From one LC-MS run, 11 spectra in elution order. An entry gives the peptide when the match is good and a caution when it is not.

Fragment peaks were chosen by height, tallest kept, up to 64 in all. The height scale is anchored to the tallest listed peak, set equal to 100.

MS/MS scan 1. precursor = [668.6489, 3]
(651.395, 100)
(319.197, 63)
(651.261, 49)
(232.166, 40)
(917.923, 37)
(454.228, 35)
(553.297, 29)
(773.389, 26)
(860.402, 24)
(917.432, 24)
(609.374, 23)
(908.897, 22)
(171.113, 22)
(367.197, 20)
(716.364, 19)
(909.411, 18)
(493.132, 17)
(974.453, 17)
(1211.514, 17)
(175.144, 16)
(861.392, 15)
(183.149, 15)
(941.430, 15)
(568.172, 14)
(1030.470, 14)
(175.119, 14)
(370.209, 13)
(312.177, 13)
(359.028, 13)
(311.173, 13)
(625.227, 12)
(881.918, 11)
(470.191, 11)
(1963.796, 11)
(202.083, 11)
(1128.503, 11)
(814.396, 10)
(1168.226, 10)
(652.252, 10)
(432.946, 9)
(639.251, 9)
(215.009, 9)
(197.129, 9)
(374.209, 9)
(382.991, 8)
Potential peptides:
- GIAGREETTN[+0.9840]NSGYVSGYK - good, 90%
Mods: deamidation on N10 | Backbone bonds with an ion: 9 of 18
Fragment annotation:
m/z 171.113: b2
m/z 367.197: y3
m/z 454.228: y4
m/z 553.297: y5
m/z 716.364: y6
m/z 773.389: y7
m/z 814.396: b8
m/z 860.402: y8
m/z 908.897: y17-NH3++
m/z 917.432: y17++
m/z 974.453: y9
m/z 1030.470: b10

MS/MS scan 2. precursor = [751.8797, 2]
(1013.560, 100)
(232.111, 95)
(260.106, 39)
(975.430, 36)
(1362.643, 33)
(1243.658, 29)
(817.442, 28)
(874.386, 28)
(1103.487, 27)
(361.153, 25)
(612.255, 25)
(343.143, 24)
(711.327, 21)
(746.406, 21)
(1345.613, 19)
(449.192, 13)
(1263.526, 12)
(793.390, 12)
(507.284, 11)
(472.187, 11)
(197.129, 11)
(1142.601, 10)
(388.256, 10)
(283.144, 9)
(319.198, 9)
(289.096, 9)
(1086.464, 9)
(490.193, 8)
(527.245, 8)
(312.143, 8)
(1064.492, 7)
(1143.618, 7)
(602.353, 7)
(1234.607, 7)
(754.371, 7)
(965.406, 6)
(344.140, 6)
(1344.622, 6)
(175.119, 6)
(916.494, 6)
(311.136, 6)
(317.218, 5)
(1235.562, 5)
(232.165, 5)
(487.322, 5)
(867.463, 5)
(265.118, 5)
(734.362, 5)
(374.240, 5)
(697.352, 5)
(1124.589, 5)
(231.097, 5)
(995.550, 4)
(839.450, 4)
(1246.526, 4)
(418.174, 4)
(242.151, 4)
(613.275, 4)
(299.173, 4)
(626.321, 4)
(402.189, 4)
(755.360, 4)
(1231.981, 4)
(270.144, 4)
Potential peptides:
- C[+57.0215]VTEPVAGSDVAGIK - firm, 99%
Mods: carbamidomethylation on C1 | Backbone bonds with an ion: 10 of 14
Fragment annotation:
m/z 197.129: int PV
m/z 231.097: int TE
m/z 232.111: a2
m/z 242.151: int AGI
m/z 260.106: b2
m/z 317.218: y3
m/z 343.143: b3-H2O
m/z 361.153: b3
m/z 388.256: y4
m/z 472.187: b4-H2O
m/z 487.322: y5
m/z 490.193: b4
m/z 507.284: y11++
m/z 527.245: int PVAGSD
m/z 602.353: y6
m/z 746.406: y8
m/z 817.442: y9
m/z 916.494: y10
m/z 995.550: y11-H2O
m/z 1013.560: y11
m/z 1124.589: y12-H2O
m/z 1142.601: y12
m/z 1243.658: y13

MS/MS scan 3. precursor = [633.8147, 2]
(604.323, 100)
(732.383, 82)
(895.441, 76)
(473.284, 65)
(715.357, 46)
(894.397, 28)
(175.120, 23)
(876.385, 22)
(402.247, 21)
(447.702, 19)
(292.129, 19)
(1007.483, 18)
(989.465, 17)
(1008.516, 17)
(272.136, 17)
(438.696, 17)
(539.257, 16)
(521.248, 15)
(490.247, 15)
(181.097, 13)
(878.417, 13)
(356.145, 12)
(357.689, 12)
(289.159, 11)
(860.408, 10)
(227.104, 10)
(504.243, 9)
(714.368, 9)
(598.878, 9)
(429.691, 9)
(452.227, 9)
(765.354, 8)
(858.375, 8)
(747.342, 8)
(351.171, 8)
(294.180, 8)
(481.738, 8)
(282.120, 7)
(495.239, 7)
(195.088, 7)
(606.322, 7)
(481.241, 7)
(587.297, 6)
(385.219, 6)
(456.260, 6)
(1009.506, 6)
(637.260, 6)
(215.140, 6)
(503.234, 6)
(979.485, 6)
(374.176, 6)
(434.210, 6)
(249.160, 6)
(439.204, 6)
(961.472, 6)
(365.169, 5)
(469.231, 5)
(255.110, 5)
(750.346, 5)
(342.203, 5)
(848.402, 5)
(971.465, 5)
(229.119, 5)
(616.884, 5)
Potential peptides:
- EEIYQMALNR - firm, 99%
Mods: none | Backbone bonds with an ion: 8 of 9
Fragment annotation:
m/z 175.120: y1
m/z 272.136: y2-NH3
m/z 289.159: y2
m/z 292.129: int YQ
m/z 385.219: y3-NH3
m/z 402.247: y3
m/z 456.260: y4-NH3
m/z 473.284: y4
m/z 587.297: y5-NH3
m/z 604.323: y5
m/z 715.357: y6-NH3
m/z 732.383: y6
m/z 878.417: y7-NH3
m/z 895.441: y7
m/z 1008.516: y8

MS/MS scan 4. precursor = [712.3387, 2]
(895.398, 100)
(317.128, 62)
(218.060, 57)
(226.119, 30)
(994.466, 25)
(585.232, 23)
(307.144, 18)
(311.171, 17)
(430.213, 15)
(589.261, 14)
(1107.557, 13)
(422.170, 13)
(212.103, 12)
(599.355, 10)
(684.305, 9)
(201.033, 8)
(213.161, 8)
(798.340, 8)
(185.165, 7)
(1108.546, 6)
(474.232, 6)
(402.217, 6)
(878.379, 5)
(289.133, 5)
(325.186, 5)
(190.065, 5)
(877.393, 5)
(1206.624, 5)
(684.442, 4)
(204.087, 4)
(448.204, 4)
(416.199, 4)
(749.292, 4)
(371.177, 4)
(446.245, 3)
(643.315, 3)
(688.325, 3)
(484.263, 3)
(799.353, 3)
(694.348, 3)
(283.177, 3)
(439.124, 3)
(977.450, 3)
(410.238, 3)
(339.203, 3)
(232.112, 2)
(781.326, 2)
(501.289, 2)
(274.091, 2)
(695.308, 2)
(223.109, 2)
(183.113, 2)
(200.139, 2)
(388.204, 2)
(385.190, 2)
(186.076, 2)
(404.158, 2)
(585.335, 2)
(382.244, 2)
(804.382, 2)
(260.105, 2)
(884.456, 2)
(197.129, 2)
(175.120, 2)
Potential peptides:
- GC[+57.0215]VIVPNVYDC[+57.0215]K - firm, 99%
Mods: carbamidomethylation on C2 and carbamidomethylation on C11 | Backbone bonds with an ion: 9 of 11
Fragment annotation:
m/z 185.165: int VI-CO
m/z 190.065: a2
m/z 197.129: int VP
m/z 212.103: int PN
m/z 213.161: int VI
m/z 218.060: b2
m/z 232.112: int C[+57.0215]V-CO
m/z 260.105: int C[+57.0215]V
m/z 289.133: a3
m/z 307.144: y2
m/z 311.171: int VPN
m/z 317.128: b3
m/z 402.217: a4
m/z 404.158: y3-H2O
m/z 410.238: int VPNV
m/z 422.170: y3
m/z 430.213: b4
m/z 448.204: y7++
m/z 474.232: int PNVY
m/z 585.232: y4
m/z 589.261: int PNVYD
m/z 684.305: y5
m/z 749.292: int PNVYDC[+57.0215]
m/z 781.326: y6-NH3
m/z 798.340: y6
m/z 877.393: y7-H2O
m/z 878.379: y7-NH3
m/z 895.398: y7
m/z 977.450: y8-NH3
m/z 994.466: y8
m/z 1107.557: y9
m/z 1206.624: y10

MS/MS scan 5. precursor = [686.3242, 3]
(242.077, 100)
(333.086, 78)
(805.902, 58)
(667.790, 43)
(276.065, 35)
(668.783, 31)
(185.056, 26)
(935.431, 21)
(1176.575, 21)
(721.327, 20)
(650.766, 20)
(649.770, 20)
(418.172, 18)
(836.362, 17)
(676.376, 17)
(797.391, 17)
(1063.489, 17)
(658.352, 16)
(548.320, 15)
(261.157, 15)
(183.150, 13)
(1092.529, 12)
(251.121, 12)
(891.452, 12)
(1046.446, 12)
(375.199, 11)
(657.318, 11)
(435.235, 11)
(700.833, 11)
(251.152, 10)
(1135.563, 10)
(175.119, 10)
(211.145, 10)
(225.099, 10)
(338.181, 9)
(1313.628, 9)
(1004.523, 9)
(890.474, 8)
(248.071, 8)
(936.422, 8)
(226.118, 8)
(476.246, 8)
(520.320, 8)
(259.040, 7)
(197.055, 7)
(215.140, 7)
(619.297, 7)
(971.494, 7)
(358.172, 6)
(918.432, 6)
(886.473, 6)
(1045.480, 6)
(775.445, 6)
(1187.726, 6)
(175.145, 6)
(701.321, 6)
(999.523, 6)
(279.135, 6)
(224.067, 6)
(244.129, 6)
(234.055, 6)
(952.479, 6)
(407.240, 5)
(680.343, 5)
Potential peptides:
- DC[+57.0215]GIPLSHLQVDGGMTNNK with an M+1 precursor - firm, 99%
Mods: carbamidomethylation on C2 | Backbone bonds with an ion: 13 of 18
Fragment annotation:
m/z 183.150: int IP-CO
m/z 211.145: int IP
m/z 225.099: int SH
m/z 244.129: y2-NH3
m/z 248.071: a2
m/z 251.152: int HL
m/z 261.157: y2
m/z 276.065: b2
m/z 333.086: b3
m/z 338.181: int LSH
m/z 358.172: y3-NH3
m/z 375.199: y3
m/z 435.235: int PLSH
m/z 476.246: y4
m/z 548.320: int PLSHL
m/z 657.318: y12++
m/z 676.376: int PLSHLQ
m/z 700.833: y13++
m/z 721.327: y7
m/z 797.391: y15-NH3++
m/z 805.902: y15++
m/z 836.362: y8
m/z 935.431: y9
m/z 1045.480: y10-H2O
m/z 1046.446: y10-NH3
m/z 1063.489: y10
m/z 1176.575: y11
m/z 1313.628: y12

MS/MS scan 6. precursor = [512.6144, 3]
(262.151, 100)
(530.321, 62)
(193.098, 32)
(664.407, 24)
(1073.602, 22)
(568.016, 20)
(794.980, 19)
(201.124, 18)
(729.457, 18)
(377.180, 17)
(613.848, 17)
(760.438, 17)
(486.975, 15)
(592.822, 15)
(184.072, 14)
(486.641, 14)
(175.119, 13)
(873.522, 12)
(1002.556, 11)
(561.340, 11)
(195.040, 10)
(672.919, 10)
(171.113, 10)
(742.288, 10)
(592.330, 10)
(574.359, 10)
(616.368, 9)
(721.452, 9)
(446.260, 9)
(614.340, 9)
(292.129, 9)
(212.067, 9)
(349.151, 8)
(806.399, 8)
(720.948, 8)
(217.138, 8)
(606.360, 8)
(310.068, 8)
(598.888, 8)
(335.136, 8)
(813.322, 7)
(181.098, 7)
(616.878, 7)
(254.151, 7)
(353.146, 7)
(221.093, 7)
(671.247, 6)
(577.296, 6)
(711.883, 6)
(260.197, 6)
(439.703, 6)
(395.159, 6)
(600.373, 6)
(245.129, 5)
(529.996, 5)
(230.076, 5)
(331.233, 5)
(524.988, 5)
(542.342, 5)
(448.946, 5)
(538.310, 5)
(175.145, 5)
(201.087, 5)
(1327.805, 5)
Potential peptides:
- LGYQAELWKDALK with an M+1 precursor - firm, 99%
Mods: none | Backbone bonds with an ion: 9 of 12
Fragment annotation:
m/z 171.113: b2
m/z 260.197: y2
m/z 331.233: y3
m/z 446.260: y4
m/z 574.359: y5
m/z 592.330: y10-H2O++
m/z 592.822: y10-NH3++
m/z 760.438: y6
m/z 873.522: y7
m/z 1002.556: y8
m/z 1073.602: y9

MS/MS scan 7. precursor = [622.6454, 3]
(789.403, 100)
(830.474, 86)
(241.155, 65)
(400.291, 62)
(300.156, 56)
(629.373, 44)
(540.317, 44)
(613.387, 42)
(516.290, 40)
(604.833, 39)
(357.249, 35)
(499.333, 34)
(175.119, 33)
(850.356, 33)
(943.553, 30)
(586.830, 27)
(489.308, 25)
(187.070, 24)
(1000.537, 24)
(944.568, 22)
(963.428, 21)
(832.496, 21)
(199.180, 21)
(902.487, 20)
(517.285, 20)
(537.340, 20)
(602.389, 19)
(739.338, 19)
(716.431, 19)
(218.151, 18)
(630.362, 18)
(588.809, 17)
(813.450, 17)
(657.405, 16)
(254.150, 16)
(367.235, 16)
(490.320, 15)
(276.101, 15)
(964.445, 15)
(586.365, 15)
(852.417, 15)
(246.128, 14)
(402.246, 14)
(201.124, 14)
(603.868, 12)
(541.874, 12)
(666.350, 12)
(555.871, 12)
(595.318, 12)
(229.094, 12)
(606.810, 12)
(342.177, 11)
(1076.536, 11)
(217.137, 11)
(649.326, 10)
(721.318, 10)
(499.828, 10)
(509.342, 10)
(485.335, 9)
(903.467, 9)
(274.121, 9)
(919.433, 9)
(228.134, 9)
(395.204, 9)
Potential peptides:
- ADQDKYELLC[+57.0215]LNNIR with an M+1 precursor - firm, 99%
Mods: carbamidomethylation on C10 | Backbone bonds with an ion: 9 of 14
Fragment annotation:
m/z 175.119: y1
m/z 187.070: b2
m/z 342.177: int LNN
m/z 395.204: y6++
m/z 402.246: y3
m/z 516.290: y4
m/z 629.373: y5
m/z 721.318: b6
m/z 789.403: y6
m/z 850.356: b7
m/z 902.487: y7
m/z 1076.536: b9

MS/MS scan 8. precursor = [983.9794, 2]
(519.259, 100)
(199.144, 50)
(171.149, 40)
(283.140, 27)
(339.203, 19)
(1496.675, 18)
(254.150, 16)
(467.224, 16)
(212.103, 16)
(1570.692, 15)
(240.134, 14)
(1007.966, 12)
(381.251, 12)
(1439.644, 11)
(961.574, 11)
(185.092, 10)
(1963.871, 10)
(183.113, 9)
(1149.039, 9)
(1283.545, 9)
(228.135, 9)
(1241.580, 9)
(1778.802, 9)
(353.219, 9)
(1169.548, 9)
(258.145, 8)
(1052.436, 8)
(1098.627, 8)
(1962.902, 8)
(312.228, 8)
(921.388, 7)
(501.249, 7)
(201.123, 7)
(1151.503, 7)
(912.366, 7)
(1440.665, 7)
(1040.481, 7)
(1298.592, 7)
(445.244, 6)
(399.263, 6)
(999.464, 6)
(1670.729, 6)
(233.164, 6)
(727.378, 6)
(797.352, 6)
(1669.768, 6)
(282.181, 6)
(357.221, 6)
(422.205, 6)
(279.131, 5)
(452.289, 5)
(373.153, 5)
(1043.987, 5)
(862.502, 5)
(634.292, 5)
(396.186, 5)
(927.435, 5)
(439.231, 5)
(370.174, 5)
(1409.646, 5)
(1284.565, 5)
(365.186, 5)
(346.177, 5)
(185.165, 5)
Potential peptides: no reliable match

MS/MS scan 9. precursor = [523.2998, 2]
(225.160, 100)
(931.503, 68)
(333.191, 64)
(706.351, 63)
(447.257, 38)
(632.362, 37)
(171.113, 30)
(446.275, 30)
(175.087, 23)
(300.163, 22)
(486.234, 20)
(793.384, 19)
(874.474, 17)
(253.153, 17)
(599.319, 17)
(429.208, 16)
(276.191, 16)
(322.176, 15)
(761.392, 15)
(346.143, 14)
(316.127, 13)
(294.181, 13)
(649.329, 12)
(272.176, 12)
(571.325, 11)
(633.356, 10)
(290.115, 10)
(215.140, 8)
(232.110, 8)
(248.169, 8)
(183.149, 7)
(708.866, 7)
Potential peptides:
- IGLEWLWK with an M+1 precursor - firm, 99%
Mods: none | Backbone bonds with an ion: 6 of 7
Fragment annotation:
m/z 171.113: b2
m/z 333.191: y2
m/z 446.275: y3
m/z 486.234: int GLEW
m/z 571.325: a5
m/z 599.319: b5
m/z 632.362: y4
m/z 761.392: y5
m/z 874.474: y6
m/z 931.503: y7

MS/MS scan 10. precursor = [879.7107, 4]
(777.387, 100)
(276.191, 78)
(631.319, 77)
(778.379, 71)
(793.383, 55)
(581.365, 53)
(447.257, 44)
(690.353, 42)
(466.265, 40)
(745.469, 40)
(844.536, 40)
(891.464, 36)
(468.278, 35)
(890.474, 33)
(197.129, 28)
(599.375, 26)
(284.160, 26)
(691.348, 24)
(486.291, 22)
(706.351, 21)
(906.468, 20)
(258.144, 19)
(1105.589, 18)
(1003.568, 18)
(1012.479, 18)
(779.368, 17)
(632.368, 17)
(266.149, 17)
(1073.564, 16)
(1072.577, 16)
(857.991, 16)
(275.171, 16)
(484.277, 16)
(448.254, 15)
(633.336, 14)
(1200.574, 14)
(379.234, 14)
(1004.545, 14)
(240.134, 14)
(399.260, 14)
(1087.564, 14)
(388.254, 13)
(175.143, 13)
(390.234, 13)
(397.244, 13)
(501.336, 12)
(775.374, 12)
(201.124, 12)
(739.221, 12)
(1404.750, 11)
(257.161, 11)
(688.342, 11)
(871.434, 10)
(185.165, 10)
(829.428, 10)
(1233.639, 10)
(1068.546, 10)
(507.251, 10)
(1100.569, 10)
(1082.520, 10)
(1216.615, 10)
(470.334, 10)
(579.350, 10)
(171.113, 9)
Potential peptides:
- GTPGPSTSLKEN[+0.9840]QQLDSQKLDMSNIVLMLIQK with an M+1 precursor - speculative, 35%
- GTPGPSTSLKENQQLDSQKLDMSNIVLMLIQK with an M+2 precursor - speculative, 25%
- GTPGPSTSLKENQQ[+0.9840]LDSQKLDMSNIVLMLIQK with an M+1 precursor - speculative, 10%
- GTPGPSTSLKENQ[+0.9840]QLDSQKLDMSNIVLMLIQK with an M+1 precursor - speculative, 10%
Fragment annotation (best match):
m/z 257.161: y2-H2O
m/z 258.144: y2-NH3
m/z 275.171: y2
m/z 388.254: y3
m/z 501.336: y4
m/z 632.368: y5
m/z 745.469: y6
m/z 844.536: y7
m/z 906.468: y23+++
m/z 1100.569: y19-NH3++
m/z 1404.750: y12

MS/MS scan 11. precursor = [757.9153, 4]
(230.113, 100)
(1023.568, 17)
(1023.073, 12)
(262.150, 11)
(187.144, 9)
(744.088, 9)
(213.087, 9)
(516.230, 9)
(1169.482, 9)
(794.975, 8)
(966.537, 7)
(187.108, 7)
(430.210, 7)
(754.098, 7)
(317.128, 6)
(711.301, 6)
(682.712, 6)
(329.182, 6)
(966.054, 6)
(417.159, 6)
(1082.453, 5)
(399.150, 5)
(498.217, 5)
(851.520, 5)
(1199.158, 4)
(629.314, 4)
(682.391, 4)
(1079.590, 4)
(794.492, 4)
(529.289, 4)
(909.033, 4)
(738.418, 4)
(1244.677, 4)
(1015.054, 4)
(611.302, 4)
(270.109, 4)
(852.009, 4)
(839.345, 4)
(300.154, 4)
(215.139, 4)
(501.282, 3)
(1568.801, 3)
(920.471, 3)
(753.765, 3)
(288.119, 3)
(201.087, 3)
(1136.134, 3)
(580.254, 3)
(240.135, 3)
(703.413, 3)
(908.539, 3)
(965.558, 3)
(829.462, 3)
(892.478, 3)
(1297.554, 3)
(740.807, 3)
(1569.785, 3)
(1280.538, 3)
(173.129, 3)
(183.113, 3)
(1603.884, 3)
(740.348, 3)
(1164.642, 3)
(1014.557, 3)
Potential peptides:
- ESAEVIEKPPIYVLPEHILLGC[+57.0215]VIVPN - good, 90%
Mods: carbamidomethylation on C22 | Backbone bonds with an ion: 10 of 26
Fragment annotation:
m/z 201.087: int AE
m/z 213.087: y2-NH3
m/z 230.113: y2
m/z 270.109: b3-H2O
m/z 288.119: b3
m/z 300.154: int AEV
m/z 317.128: int GC[+57.0215]V
m/z 329.182: y3
m/z 399.150: b4-H2O
m/z 417.159: b4
m/z 430.210: int LGC[+57.0215]V
m/z 498.217: b5-H2O
m/z 516.230: b5
m/z 611.302: b6-H2O
m/z 629.314: b6
m/z 703.413: int PEHILL
m/z 740.348: b7-H2O
m/z 966.054: y17-H2O++
m/z 966.537: y17-NH3++
m/z 1015.054: y18-NH3++
m/z 1023.568: y18++
m/z 1079.590: b19++
m/z 1136.134: b20++
m/z 1164.642: b21++

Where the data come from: Biological source: Mustela nigripes. Semen pellets lysed in RIPA buffer with protease/phosphatase inhibitors; S-Trap tryptic digestion; C18 nanoLC (60 min) on Orbitrap Exploris 480, data-dependent top-30 HCD acquisition; label-free quantification with MSFragger/IonQuant. The sample: material: semen (pooled by diet group); method: C18 nanoLC 60 min, Orbitrap Exploris 480, data-dependent acquisition. The digestion used trypsin.